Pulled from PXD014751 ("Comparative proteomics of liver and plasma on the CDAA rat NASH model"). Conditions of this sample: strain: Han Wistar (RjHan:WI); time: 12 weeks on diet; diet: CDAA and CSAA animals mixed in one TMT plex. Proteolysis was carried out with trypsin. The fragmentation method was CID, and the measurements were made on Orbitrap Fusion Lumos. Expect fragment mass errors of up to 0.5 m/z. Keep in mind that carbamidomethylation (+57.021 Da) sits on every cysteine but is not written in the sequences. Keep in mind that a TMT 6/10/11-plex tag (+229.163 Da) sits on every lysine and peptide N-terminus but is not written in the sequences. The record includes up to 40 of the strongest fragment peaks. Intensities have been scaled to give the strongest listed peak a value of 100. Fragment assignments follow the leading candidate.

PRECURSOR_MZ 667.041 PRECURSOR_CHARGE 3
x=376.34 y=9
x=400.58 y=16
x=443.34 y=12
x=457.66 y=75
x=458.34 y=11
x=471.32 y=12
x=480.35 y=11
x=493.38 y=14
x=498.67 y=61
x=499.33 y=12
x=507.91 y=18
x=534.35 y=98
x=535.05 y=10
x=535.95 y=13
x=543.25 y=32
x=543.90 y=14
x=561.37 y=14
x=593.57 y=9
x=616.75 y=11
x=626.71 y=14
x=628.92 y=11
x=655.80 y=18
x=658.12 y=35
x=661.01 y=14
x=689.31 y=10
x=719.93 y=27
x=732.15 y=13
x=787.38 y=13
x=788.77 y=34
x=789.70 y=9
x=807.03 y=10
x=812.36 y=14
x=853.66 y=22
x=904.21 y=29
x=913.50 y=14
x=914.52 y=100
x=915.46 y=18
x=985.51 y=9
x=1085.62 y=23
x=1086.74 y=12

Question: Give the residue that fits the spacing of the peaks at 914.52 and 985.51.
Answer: A residue mass of 71.04, that of alanine (A), matches the observed gap of 70.99.

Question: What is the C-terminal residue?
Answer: Lysine, symbol K.

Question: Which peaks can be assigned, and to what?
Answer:
y1+	376.34
y3+	561.37
y4+	689.31
y6+	914.52
y7+	985.51
y7++	493.38
b7+	913.50
b8++	507.91
b9+	1085.62
b11++	655.80
b12++	719.93
b14++	812.36
b9-H2O++	534.35
b7++ or y6++	457.66
b9++ or y3-H2O+	543.25
precursor-H2O+++	661.01
y6+ isotope	915.46
b9+ isotope	1086.74

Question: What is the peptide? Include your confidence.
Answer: SFHGAALTAPQQGQK
Estimated confidence: 0.99

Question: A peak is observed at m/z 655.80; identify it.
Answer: m/z 655.80 is labelled b11++, which refers to the first 11 residues (SFHGAALTAPQ), charge 2+.

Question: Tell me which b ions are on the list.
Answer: b7, b8, b9, b11, b12 and b14.

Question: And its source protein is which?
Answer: GDH/6PGL endoplasmic bifunctional protein (H6pd, A6IUC4), residues 66 to 80.